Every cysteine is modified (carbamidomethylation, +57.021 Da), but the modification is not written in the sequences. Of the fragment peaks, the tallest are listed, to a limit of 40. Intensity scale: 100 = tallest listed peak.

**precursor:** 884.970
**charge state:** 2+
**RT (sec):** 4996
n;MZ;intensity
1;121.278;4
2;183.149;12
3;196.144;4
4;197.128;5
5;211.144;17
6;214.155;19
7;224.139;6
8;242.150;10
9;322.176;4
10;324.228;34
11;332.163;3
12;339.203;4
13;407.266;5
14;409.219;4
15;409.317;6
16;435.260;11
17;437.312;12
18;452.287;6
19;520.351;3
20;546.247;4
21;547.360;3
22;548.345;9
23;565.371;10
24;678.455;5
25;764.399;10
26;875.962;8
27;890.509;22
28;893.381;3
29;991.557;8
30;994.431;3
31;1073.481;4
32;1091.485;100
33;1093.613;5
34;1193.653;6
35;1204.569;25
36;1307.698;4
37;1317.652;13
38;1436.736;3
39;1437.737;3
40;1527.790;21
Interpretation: QLPIIIPTSTDDEQAK - 90%
Monoisotopic mass: 1767.9254 Da; Explained intensity: 80%; Backbone bonds with an ion: 7 of 15; Source protein: DNA modification methylase (DW075_01175, A0A415G1H3); Location: 103-118; Species: Bacteroides xylanisolvens; Precursor neutral mass: 1767.925 Da; Order not shown by the fragments: Q1-L2, S9-K16
Peak labels: 183.149 [internal LP-CO] | 211.144 [internal LP] | 214.155 [a2] | 224.139 [b2-H2O] | 242.150 [b2] | 322.176 [b3-NH3] | 324.228 [internal LPI] | 339.203 [b3] | 435.260 [b4-NH3] | 437.312 [internal LPII] | 452.287 [b4] | 546.247 [y10^2+] | 547.360 [b5-H2O] | 548.345 [b5-NH3] | 565.371 [b5] | 678.455 [b6] | 764.399 [y14^2+] | 875.962 [prec-H2O^2+] | 893.381 [y8] | 994.431 [y9] | 1073.481 [y10-H2O] | 1091.485 [y10] | 1204.569 [y11] | 1317.652 [y12] | 1527.790 [y14]
Looks chimeric with: LAM[Oxidation]ENTTTPTGLIFSR, charge 2, m/z 884.45; its peaks: 332.163 [b3] | 409.219 [y3] | 890.509 [y8] | 991.557 [y9] | 1193.653 [y11] | 1307.698 [y12] | 1436.736 [y13]

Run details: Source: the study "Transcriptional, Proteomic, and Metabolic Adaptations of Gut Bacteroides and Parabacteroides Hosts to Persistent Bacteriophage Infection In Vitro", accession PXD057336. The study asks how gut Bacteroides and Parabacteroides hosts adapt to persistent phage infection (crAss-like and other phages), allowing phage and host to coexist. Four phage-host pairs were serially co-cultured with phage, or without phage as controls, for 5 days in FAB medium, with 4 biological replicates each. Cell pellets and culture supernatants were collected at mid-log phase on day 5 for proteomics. For digestion, trypsin was used. Acquisition details: instrument Orbitrap Exploris 480, fragmentation HCD.